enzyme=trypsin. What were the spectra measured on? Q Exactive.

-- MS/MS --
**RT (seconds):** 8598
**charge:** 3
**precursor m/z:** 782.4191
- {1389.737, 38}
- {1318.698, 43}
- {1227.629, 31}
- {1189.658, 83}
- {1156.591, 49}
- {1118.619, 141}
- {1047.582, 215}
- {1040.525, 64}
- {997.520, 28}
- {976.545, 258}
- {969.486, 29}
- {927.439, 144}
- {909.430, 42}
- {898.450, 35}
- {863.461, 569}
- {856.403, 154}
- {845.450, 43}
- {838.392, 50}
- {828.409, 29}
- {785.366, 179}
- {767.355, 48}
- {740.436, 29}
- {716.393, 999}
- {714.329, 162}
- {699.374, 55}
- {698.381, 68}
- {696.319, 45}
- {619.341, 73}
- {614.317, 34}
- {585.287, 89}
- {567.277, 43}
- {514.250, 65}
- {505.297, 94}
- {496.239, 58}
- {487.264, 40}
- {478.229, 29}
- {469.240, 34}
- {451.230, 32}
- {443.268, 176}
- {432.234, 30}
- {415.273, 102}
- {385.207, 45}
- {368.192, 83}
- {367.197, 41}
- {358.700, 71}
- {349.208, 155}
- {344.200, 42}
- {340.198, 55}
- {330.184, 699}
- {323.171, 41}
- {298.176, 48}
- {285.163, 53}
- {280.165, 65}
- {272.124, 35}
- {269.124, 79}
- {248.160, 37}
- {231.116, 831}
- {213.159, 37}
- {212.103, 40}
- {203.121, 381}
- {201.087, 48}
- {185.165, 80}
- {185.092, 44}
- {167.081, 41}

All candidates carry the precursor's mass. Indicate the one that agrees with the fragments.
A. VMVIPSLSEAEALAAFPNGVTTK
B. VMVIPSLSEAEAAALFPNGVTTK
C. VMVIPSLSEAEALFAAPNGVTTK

B: VMVIPSLSEAEAAALFPNGVTTK.

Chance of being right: 0.99
Fragment assignments: 167.081 -> int(PS-H2O); 185.092 -> int(PS); 185.165 -> int(VI-CO); 201.087 -> int(EA); 203.121 -> a2; 212.103 -> int(PN); 213.159 -> int(VI); 231.116 -> b2; 248.160 -> y2; 269.124 -> int(PNG); 272.124 -> int(AEA); 280.165 -> int(IPS-H2O); 298.176 -> int(IPS); 330.184 -> b3; 344.200 -> int(MVI); 349.208 -> y3; 358.700 -> y7^2+; 368.192 -> int(PNGV); 385.207 -> int(PSLS); 415.273 -> a4; 432.234 -> y8^2+; 443.268 -> b4; 469.240 -> int(PNGVT); 505.297 -> y5; 514.250 -> int(PSLSE); 585.287 -> int(PSLSEA); 619.341 -> y6; 698.381 -> y7-H2O; 716.393 -> y7; 740.436 -> b7; 845.450 -> y8-H2O; 863.461 -> y8; 976.545 -> y9; 1047.582 -> y10; 1118.619 -> y11; 1156.591 -> b11; 1189.658 -> y12; 1227.629 -> b12; 1318.698 -> y13; 1389.737 -> y14